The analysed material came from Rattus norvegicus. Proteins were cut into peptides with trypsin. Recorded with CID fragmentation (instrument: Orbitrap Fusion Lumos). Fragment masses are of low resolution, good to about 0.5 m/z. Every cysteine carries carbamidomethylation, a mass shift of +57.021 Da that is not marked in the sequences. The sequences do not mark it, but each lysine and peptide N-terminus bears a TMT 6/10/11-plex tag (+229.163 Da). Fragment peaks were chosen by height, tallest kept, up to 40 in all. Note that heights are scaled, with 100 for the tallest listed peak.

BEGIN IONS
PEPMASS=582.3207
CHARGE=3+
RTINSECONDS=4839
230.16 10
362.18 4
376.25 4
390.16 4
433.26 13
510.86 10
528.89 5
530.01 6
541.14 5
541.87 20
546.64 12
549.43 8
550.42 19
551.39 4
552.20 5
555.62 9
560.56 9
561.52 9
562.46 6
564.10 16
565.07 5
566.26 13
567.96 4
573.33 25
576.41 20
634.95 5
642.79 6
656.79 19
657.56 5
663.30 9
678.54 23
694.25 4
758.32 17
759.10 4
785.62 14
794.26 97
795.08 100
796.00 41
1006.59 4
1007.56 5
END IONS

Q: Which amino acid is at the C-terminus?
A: It is lysine (K).

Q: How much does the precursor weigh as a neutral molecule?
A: By the relation M = (m/z − 1.00728) × 3, M is 1743.940 Da.

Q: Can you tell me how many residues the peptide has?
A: A total of 9 residues.

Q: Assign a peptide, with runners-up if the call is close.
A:
1. CSGEKYEGK	almost certain

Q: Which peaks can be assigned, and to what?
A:
a1 362.18
y1 376.25
b1 390.16
y2 433.26
b5^2+ 510.86
y5^2+ 541.87
prec-H2O^3+ 576.41
y7^2+ 634.95
b7^2+ 656.79
b4 663.30
y8^2+ 678.54

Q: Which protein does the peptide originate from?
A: Plasminogen (Plg, Q01177), residues 188 to 196.